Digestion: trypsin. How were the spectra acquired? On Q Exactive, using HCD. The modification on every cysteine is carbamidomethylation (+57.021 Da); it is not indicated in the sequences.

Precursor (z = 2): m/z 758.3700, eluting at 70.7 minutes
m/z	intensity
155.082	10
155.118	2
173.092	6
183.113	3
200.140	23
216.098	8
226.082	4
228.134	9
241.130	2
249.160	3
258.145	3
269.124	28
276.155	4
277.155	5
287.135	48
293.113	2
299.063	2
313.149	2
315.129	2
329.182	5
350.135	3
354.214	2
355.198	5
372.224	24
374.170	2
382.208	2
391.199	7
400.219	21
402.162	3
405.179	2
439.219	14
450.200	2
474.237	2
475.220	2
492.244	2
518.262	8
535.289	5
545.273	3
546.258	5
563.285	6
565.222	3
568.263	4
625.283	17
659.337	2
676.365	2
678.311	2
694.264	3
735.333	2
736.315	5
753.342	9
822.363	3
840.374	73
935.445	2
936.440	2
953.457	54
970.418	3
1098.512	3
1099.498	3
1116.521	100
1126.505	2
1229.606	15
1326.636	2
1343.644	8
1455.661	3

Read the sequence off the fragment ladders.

With m/z 758.3700 and charge 2+, the precursor has a neutral mass of 1514.725 Da.

y series, reading in from the C-terminus, initial value water plus a proton (19.018):
y2 276.155: +257.137 = a gap, perhaps E + K, or R + T
y3 439.219: +163.064 = Y
y4 568.263: +129.044 = E
y5 625.283: +57.020 = G
y6 753.342: +128.059 = Q
y7 840.374: +87.032 = S
y8 953.457: +113.083 = L/I
y9 1116.521: +163.064 = Y
y10 1229.606: +113.085 = L/I
y11 1343.644: +114.038 = N
Last y ion to whole peptide (MH+): 172.09 = a gap, perhaps A + T

b ions, from the N-terminus, starting at a proton (1.007):
b2 173.092: +172.085 = a gap, perhaps A + T
b3 287.135: +114.043 = N
b4 400.219: +113.084 = L/I
b5 563.285: +163.066 = Y
b6 676.365: +113.080 = L/I

What the steps support is (172.085 Da)NLYLSQGEY(257.137 Da); they leave the rest open. L is written for L/I.

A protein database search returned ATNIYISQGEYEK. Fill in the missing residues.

AT accounts for the 172.085 gap (calc. 172.085).
EK accounts for the 257.137 gap (calc. 257.138).
Peptide mass: 1514.725 Da (calculated).

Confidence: 0.99
Fragment assignments: 155.08 b2-18, 173.09 b2, 200.14 internal NI-28, 216.10 internal TN, 228.13 internal NI, 249.16 internal IY-28, 258.15 y2-18, 269.12 b3-18, 276.16 y2, 277.16 internal IY, 287.14 b3, 293.11 internal EY, 315.13 internal QGE, 329.18 internal TNI, 350.14 internal GEY, 372.22 a4, 382.21 b4-18, 391.20 internal NIY, 400.22 b4, 402.16 internal SQGE, 439.22 y3, 492.24 internal TNIY, 535.29 a5, 545.27 b5-18, 546.26 b5-17, 563.29 b5, 568.26 y4, 625.28 y5, 659.34 b6-17, 676.37 b6, 735.33 y6-18, 736.32 y6-17, 753.34 y6, 822.36 y7-18, 840.37 y7, 935.45 y8-18, 936.44 y8-17, 953.46 y8, 1098.51 y9-18, 1099.50 y9-17, 1116.52 y9, 1229.61 y10, 1343.64 y11